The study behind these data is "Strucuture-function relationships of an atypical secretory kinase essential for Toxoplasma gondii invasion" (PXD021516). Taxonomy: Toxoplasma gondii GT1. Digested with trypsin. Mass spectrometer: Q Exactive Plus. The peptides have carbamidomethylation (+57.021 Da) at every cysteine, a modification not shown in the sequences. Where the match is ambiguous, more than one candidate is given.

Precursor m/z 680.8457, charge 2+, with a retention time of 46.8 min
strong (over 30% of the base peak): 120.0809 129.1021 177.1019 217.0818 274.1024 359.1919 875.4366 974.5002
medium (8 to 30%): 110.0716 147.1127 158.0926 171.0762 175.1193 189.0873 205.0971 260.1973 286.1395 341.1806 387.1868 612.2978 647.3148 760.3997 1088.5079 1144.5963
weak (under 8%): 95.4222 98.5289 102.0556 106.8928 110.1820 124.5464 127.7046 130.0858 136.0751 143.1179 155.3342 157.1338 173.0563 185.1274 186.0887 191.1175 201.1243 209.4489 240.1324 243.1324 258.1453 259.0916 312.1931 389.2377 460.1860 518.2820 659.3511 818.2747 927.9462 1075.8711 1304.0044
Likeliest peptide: TDGLVDLEELEK (confident)
Mods: none | Formula: C58H97N13O24 | Error: -0.1 ppm | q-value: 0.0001 | Organism: Toxoplasma gondii | Measured neutral mass: 1359.677 Da | Residues the ladder does not order: T1-D2, L10-E11
Annotation: 102.0556: immonium E, 129.1021: y1-H2O, 130.0858: y1-NH3, 147.1127: y1, 173.0563: internal DG, 189.0873: a2, 217.0818: b2, 243.1324: internal LE, 258.1453: y2-H2O, 259.0916: internal EE, 274.1024: b3, 286.1395: internal DGL, 359.1919: a4, 387.1868: b4, 389.2377: y3, 518.2820: y4, 647.3148: y5, 760.3997: y6, 875.4366: y7, 974.5002: y8, 1144.5963: y10